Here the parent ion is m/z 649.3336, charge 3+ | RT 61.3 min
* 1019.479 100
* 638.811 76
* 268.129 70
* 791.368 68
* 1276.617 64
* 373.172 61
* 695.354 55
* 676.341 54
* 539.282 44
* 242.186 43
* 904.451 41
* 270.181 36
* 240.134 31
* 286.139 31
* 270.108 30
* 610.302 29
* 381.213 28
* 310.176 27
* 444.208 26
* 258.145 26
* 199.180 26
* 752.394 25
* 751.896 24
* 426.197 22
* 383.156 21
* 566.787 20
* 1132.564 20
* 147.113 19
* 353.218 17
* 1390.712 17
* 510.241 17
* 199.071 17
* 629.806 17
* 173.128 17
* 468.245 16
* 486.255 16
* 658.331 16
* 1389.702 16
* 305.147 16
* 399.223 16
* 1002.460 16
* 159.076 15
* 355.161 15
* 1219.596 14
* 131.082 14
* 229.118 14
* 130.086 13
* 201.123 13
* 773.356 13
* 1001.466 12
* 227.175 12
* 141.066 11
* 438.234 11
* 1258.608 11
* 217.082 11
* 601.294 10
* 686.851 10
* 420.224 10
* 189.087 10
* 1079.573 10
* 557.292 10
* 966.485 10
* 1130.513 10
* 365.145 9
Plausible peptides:
1. ASEK[+27.9949]LLGSIDIDHTQYK, probability 0.90
Modified residues: formylation on K4
Elemental formula: C85H136N22O30
Monoisotopic mass: 1944.9793 Da
Matched intensity: 93%
Bonds covered: 14 of 16
Residues the ladder does not order: A1-S2, E3-K4
Peak annotations:
y8: 1019.479
y11 2+: 638.811
int. EK[+27.9949]-H2O: 268.129
y6: 791.368
y11: 1276.617
int. SEK[+27.9949]: 373.172
y12 2+: 695.354
y5: 676.341
y4: 539.282
int. K[+27.9949]L-CO: 242.186
y7: 904.451
int. K[+27.9949]L: 270.181
int. LGS-H2O: 240.134
int. EK[+27.9949]: 286.139
b3-H2O: 270.108
y10 2+: 610.302
int. EK[+27.9949]L-H2O: 381.213
y2: 310.176
b4: 444.208
int. LGS: 258.145
int. LL-CO: 199.180
y13 2+ M+1: 752.394
y13 2+: 751.896
b4-H2O: 426.197
y9 2+: 566.787
y9: 1132.564
y1: 147.113
y12 M+1: 1390.712
y8 2+: 510.241
int. SE-H2O: 199.071
y11-H2O 2+: 629.806
int. SI-CO: 173.128
int. SEK[+27.9949]L: 486.255
y5-H2O: 658.331
y12: 1389.702
int. EK[+27.9949]L: 399.223
y8-NH3: 1002.460
b2: 159.076
int. SEK[+27.9949]-H2O: 355.161
y10: 1219.596
a2: 131.082
int. ID: 229.118
y1-NH3: 130.086
int. SI: 201.123
y6-H2O: 773.356
y8-H2O: 1001.466
int. LL: 227.175
b2-H2O: 141.066
y3: 438.234
y11-H2O: 1258.608
int. SE: 217.082
y10-H2O 2+: 601.294
y3-H2O: 420.224
int. SE-CO: 189.087
b5: 557.292

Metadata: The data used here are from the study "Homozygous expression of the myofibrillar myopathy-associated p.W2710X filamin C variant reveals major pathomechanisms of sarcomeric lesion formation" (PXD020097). Sample source (organism): Mus musculus. The sample: material: soleus muscle fiber sarcoplasm, laser-microdissected; extract: tryptic digest. Cleavage enzyme: trypsin. Spectrometer: Q Exactive.